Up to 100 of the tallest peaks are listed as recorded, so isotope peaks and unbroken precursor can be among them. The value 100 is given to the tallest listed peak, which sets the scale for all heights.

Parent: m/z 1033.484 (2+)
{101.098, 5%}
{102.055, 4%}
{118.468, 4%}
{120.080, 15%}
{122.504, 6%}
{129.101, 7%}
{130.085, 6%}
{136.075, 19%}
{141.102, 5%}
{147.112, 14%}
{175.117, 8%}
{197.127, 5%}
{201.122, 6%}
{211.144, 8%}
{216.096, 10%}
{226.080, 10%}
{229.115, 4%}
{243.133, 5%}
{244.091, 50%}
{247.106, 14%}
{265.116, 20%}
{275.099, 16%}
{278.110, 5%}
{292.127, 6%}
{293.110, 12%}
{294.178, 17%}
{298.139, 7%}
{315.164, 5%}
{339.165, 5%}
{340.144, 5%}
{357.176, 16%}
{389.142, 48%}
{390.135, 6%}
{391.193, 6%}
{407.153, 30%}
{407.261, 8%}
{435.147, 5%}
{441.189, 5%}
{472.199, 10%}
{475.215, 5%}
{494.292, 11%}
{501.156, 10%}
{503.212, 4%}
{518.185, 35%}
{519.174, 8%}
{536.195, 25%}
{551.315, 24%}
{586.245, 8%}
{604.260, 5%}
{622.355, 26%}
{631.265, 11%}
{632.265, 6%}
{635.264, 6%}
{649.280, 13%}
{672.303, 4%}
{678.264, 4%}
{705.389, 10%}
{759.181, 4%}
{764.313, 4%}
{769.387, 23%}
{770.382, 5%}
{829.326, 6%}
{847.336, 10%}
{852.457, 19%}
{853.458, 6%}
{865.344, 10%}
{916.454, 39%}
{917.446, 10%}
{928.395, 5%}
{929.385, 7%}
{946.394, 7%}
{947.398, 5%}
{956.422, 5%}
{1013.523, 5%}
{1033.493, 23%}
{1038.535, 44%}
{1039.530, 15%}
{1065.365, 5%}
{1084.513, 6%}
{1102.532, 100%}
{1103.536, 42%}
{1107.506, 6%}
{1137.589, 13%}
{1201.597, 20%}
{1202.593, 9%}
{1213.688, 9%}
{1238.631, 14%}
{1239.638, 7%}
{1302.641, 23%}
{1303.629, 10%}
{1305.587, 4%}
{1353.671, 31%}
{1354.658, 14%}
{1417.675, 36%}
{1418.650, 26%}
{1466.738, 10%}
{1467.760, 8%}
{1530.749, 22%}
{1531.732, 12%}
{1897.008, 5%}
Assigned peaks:
1102.532  y9
244.091  int(NE)
389.142  b3-H2O
1038.535  y9-CH4SO
1103.536  y9 isotope
916.454  y8
1417.675  y12
518.185  b4-H2O
1353.671  y12-CH4SO
407.153  b3
622.355  y6
536.195  b4
551.315  y5
1302.641  y11
769.387  y7
1530.749  y13
265.116  a2
1201.597  y10
136.075  imm(Y)
852.457  y8-CH4SO
294.178  y2
275.099  b2-H2O
357.176  int(NEL)
120.080  imm(F)
1039.530  y9-CH4SO isotope
147.112  y1
649.280  b5
293.110  b2
494.292  y4
631.265  b5-H2O
472.199  int(NELD)
705.389  y7-CH4SO
847.336  b7-H2O
865.344  b7
216.096  int(AGS)
226.080  int(NE-H2O)
1202.593  y10 isotope
407.261  y3
519.174  b4-NH3
946.394  b8-H2O
129.101  y1-H2O
130.085  y1-NH3
632.265  b5-H2O isotope
853.458  y8-CH4SO isotope
201.122  int(TV)
1084.513  y9-H2O
947.398  b8-H2O isotope
243.133  int(EL)
339.165  int(NEL-H2O)
278.110  int(YN)
229.115  int(LD)
764.313  b6
102.055  a1
Hits:
  EYNELDTVWFM[+15.9949]AGSLFK, 99%
PTMs: oxidation on M11 | Monoisotopic mass: 2064.9503 Da | Explained intensity: 73% | Bonds covered: 15 of 16 | Protein: Rubisco LSMT substrate-binding domain-containing protein (AXG93_4876s1110, A0A176WC59) | Organism: Marchantia polymorpha | Measured neutral mass: 2064.953 Da

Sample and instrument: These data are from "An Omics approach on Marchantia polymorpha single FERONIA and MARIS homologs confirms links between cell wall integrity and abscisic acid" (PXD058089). organism=Marchantia polymorpha. The protease here was trypsin. These are HCD spectra acquired on Q Exactive Plus.